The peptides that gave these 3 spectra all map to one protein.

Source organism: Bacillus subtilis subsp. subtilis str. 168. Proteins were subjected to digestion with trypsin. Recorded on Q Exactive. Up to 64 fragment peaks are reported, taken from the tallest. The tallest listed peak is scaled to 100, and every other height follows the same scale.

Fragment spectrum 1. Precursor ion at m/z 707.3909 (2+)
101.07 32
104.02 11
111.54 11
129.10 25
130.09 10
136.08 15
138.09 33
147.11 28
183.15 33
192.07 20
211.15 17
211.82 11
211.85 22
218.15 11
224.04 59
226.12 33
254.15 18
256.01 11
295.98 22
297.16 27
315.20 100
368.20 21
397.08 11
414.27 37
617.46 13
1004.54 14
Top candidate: LPQAAYQIDVPAK (0.99)
Peak assignments:
Q immonium: 101.07
y1-18: 129.10
y1-17: 130.09
Y immonium: 136.08
y1: 147.11
a2: 183.15
b2: 211.15
y2: 218.15
int PQ: 226.12
int PQA: 297.16
y3: 315.20
int PQAA: 368.20
y4: 414.27
y9: 1004.54

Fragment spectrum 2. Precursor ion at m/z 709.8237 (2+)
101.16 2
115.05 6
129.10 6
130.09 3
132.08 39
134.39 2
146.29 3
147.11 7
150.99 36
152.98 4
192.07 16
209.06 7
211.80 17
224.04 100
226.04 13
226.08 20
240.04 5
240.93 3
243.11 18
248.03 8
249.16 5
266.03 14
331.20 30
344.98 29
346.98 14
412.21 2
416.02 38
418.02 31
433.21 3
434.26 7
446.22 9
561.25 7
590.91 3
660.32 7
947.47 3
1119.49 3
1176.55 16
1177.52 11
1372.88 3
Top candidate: NQGGDSSIVDDPSK (0.99)
Peak assignments:
y1-18: 129.10
y1-17: 130.09
y1: 147.11
b2-17: 226.08
b2: 243.11
y3: 331.20
y4: 446.22
y5: 561.25
y6: 660.32
y9: 947.47
y12: 1176.55

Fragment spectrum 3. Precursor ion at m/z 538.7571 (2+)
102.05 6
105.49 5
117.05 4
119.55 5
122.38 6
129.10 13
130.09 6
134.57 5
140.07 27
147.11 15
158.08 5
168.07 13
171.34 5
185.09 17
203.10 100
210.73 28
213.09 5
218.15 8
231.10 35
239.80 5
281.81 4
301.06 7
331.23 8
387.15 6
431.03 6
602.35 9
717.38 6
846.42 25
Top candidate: TEEDAAELAK (0.99)
Peak assignments:
E immonium: 102.05
y1-18: 129.10
y1-17: 130.09
y1: 147.11
a2: 203.10
b2-18: 213.09
y2: 218.15
b2: 231.10
y3: 331.23
int EDAA: 387.15
y6: 602.35
y7: 717.38
y8: 846.42

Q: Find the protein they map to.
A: Pyrimidine-nucleoside phosphorylase (pdp, P39142).

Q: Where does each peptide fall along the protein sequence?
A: TEEDAAELAK (210-219), NQGGDSSIVDDPSK (315-328), LPQAAYQIDVPAK (329-341).

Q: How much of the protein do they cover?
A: Covered residues: 37/433 (9%).